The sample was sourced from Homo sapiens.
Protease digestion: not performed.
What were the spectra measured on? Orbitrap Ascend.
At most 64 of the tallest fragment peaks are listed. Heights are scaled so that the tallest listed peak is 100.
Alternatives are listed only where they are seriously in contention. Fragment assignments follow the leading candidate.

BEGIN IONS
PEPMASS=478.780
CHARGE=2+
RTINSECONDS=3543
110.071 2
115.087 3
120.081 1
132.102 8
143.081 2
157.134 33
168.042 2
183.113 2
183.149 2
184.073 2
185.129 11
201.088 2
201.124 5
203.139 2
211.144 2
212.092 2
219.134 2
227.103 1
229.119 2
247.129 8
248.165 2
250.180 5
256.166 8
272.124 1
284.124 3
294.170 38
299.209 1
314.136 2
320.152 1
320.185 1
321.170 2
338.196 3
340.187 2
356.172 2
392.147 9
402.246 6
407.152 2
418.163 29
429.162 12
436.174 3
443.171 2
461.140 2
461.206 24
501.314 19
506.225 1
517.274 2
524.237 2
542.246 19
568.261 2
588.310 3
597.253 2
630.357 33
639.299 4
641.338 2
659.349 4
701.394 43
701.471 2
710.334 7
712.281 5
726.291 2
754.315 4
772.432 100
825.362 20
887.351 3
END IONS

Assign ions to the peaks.
- y1, 132.102
- y3, 402.246
- y4, 501.314
- y5, 630.357
- y6, 701.394
- y7, 772.432
- b2, 185.129
- b3, 256.166
- a2, 157.134
- int AA-CO, 115.087
- int AA, 143.081
- int AE, 201.088
- int EV-CO, 201.124
- int EV, 229.119
- int AAE, 272.124

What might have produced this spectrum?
{"ALAAEVNRL": "near certain"}
Likely co-fragmented peptide: IPESDPADL [z=2] - b2 211.144, y2 247.129, b3 340.187, b5 542.246, b6 639.299, b7 710.334, b8 825.362